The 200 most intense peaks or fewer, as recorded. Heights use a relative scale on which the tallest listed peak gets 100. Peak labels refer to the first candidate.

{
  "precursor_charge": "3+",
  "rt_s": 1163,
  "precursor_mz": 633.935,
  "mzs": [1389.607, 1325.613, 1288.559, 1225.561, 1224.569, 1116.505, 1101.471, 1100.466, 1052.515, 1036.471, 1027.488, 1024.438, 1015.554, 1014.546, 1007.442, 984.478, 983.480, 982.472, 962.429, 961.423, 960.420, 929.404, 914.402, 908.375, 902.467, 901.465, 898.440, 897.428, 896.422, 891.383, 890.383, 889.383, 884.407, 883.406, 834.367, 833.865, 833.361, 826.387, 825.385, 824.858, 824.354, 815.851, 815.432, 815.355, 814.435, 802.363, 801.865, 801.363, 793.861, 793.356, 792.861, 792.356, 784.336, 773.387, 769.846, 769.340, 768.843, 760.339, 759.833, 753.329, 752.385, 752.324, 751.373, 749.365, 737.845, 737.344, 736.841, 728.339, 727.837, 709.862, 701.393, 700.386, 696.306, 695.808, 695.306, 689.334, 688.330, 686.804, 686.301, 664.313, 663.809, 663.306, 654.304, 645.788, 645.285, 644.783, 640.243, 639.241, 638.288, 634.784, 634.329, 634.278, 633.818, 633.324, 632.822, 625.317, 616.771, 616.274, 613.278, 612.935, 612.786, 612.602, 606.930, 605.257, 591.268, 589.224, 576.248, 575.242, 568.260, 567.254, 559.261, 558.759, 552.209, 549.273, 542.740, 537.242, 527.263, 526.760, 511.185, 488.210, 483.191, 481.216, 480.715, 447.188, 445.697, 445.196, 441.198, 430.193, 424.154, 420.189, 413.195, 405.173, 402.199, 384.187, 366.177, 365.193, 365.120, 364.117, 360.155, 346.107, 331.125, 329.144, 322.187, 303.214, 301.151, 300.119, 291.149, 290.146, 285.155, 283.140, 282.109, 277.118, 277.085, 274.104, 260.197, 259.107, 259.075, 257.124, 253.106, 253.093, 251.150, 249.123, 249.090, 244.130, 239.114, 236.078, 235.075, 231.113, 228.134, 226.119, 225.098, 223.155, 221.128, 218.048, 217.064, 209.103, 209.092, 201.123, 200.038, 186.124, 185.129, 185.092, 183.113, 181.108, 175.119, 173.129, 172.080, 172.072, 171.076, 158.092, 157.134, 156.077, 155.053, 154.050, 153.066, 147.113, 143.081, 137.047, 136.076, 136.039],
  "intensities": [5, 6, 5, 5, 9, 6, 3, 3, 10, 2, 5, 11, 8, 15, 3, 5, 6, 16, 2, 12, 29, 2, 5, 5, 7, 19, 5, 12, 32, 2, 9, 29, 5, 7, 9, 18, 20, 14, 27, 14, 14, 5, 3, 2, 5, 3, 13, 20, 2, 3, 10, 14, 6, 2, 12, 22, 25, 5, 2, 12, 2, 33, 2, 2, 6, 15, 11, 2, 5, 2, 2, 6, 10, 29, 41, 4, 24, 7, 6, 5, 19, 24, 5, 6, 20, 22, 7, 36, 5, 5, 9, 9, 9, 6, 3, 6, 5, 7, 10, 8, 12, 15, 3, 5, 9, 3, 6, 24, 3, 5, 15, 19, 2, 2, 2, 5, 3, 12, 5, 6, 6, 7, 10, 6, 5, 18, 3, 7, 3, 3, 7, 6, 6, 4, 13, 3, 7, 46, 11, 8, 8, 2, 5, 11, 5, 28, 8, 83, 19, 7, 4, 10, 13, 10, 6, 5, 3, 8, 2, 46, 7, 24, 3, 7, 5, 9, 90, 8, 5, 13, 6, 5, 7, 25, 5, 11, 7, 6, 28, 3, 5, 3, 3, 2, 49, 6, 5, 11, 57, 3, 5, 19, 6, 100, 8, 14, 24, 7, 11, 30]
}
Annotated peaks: y1 +R 175.119 | y2 +D 290.146 | y3 +D 405.173 | y4 +M(ox) 552.209 | y5 +S 639.241 | y6 +L 752.324 | y7 +H 889.383 | y7^2 445.196 | y8 +A 960.420 | y8^2 480.715 | y10 +GV 1116.505 | y10^2 558.759 | y11^2 +D 616.274 | y12 +G 1288.559 | y12^2 644.783 | y13 +T 1389.607 | y13^2 695.306 | y14^2 +F 768.843 | y15^2 +E 833.361 | b2 +SM(ox) 235.075 | b3 +E 364.117 | b4 +F 511.185 | y1-NH3 158.092 | y4-CH4SO 488.210 | y5-CH4SO 575.242 | y6-CH4SO 688.330 | y7-CH4SO 825.385 | y7-CH4SO^2 413.195 | y8-CH4SO 896.422 | y10-CH4SO 1052.515 | y10-CH4SO^2 526.760 | y12-CH4SO^2 612.786 | y13-CH4SO 1325.613 | y13-CH4SO^2 663.306 | y13-H2O^2 686.301 | y14-CH4SO^2 736.841 | y14-H2O^2 759.833 | y15-CH4SO^2 801.363 | y15-H2O^2 824.354 | b2-CH4SO 171.076 | b2-H2O 217.064 | b3-CH4SO 300.119 | b3-H2O 346.107 | b4-CH4SO 447.188 | b6-CH4SO 605.257 | a4 483.191 | parent-CH4SO^3 612.602 | GVA internal 228.134 | TGD internal 274.104 | AHL internal 322.187 | GDGV internal 329.144 | TGDG internal 331.125 | GVAH internal 365.193 | M(ox)EF internal 424.154 | b2-CH4SO M+1 172.080 | b2 M+1 236.078 | y2 M+1 291.149 | b3 M+1 365.120 | y7^2 M+1 445.697 | y8^2 M+1 481.216 | y10-CH4SO^2 M+1 527.263 | y10^2 M+1 559.261 | y5-CH4SO M+1 576.248 | parent-CH4SO^3 M+1 612.935 | y11^2 M+1 616.771 | y5 M+1 640.243 | y12^2 M+1 645.285 | y12^2 M+2 645.788 | y13-CH4SO^2 M+1 663.809 | y13-CH4SO^2 M+2 664.313 | y13-H2O^2 M+1 686.804 | y6-CH4SO M+1 689.334 | y13^2 M+1 695.808 | y13^2 M+2 696.306 | y14-CH4SO^2 M+1 737.344 | y14-CH4SO^2 M+2 737.845 | y6 M+1 753.329 | y14^2 M+1 769.340 | y14^2 M+2 769.846 | y15-CH4SO^2 M+1 801.865 | y15-CH4SO^2 M+2 802.363 | y15-H2O^2 M+1 824.858 | y7-CH4SO M+1 826.387 | y15^2 M+1 833.865 | y15^2 M+2 834.367 | y7 M+1 890.383 | y7 M+2 891.383 | y8-CH4SO M+1 897.428 | y8 M+1 961.423 | y8 M+2 962.429
Peptide candidates: {"SM(ox)EFTGDGVAHLSM(ox)DDR": 0.99}
Modified residues: oxidation on M2 and oxidation on M14 | Formula: C76H118N22O31S2 | Share of listed intensity explained: 59% | Bond coverage: 14 of 16 | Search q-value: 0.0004 | Source protein: 3-isopropylmalate dehydratase large subunit (leuC, A3DHI4) | Residues: 195-211 | Protein's organism: Acetivibrio thermocellus | Measured neutral mass: 1898.783 Da | Order not fixed by the main ion series: S1-M2, G8-V9

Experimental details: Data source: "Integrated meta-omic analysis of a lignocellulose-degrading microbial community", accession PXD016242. Experimental condition: organism: SEM1b microbial consortium (Ruminiclostridium thermocellum, Coprothermobacter proteolyticus, Methanothermobacter thermautotrophicus and others); material: cells from culture; medium: spruce cellulose medium; time: 38 h. Proteolysis was carried out with trypsin. Acquisition: HCD on Q Exactive.